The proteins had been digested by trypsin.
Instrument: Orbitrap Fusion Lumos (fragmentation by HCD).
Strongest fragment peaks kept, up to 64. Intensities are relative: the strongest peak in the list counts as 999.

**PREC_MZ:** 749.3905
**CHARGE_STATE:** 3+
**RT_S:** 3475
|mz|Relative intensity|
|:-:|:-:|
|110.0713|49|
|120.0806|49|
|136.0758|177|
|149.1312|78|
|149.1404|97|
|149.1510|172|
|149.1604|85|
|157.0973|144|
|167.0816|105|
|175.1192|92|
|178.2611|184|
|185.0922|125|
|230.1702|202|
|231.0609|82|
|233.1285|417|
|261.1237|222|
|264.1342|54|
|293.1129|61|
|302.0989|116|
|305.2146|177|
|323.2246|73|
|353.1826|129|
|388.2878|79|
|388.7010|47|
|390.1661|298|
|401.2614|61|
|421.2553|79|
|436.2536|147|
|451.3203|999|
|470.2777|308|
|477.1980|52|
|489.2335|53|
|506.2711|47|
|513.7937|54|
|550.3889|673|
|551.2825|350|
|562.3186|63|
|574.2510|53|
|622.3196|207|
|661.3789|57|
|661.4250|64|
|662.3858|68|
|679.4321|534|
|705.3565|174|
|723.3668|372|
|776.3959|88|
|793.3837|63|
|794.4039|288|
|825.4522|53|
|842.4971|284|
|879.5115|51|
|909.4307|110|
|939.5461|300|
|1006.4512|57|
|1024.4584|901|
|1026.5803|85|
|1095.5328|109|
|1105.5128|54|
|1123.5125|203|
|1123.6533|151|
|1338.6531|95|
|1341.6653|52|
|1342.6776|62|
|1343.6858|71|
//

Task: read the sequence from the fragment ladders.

The neutral mass calculated from the precursor m/z 749.3905 and charge 3+ is 2245.150 Da.

y series, C-terminal end first, starting from the mass of water plus a proton (19.018):
y1 451.3203: +432.3025 = K(+304.21)
y2 550.3889: +99.0686 = V
y3 679.4321: +129.0432 = E
y4 842.4971: +163.0650 = Y
y5 939.5461: +97.0490 = P
y6 1026.5803: +87.0342 = S
How far from the last y ion to MH+? 1219.58 = unidentified residues

b-ion ladder, read starting at the N-terminus, from a single proton (1.007):
b1 436.2536: +435.2463 = M with the terminal +304.21
b2 551.2825: +115.0289 = D
b3 622.3196: +71.0371 = A
b4 723.3668: +101.0472 = T
b5 794.4039: +71.0371 = A
b6 909.4307: +115.0268 = a mass that would fit D
b7 1024.4584: +115.0277 = D

Across the two ladders, b 1024.4584 to the complement of y 1026.5803: 196.13 = a gap (could be P + V, in either order)

Putting the steps together: (tmtpro)-MDATA[115.0268]D[196.13]SPYEVK(tmtpro). This is not a full sequence.

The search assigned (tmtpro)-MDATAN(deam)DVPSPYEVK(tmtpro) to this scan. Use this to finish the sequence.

- N(deam): calculated 115.027, observed 115.0268
- VP: calculated 196.121, observed 196.13
Whole peptide: calculated 2245.143 Da, measured 2245.150.

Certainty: near certain
Matched peaks: 451.3203 is y1, 1024.4584 is b7, 550.3889 is y2, 679.4321 is y3, 233.1285 is PY-CO internal, 723.3668 is b4, 551.2825 is b2, 470.2777 is y5++, 939.5461 is y5, 390.1661 is PYE internal, 794.4039 is b5, 842.4971 is y4, 261.1237 is PY internal, 622.3196 is b3, 136.0758 is Imm-Y, 305.2146 is cleaved tag, 705.3565 is b4-H2O, 436.2536 is b1, 157.0973 is PS-CO internal, 185.0922 is PS internal, 302.0989 is AN(deam)D internal, 909.4307 is b6, 167.0816 is PS-H2O internal, 776.3959 is b5-H2O, 1026.5803 is y6, 231.0609 is N(deam)D internal, 661.4250 is y3-H2O, 562.3186 is y7++, 293.1129 is YE internal, 1006.4512 is b7-H2O, 513.7937 is y6++, 1105.5128 is b8-H2O, 574.2510 is PSPYE internal, 489.2335 is PYEV internal, 477.1980 is SPYE internal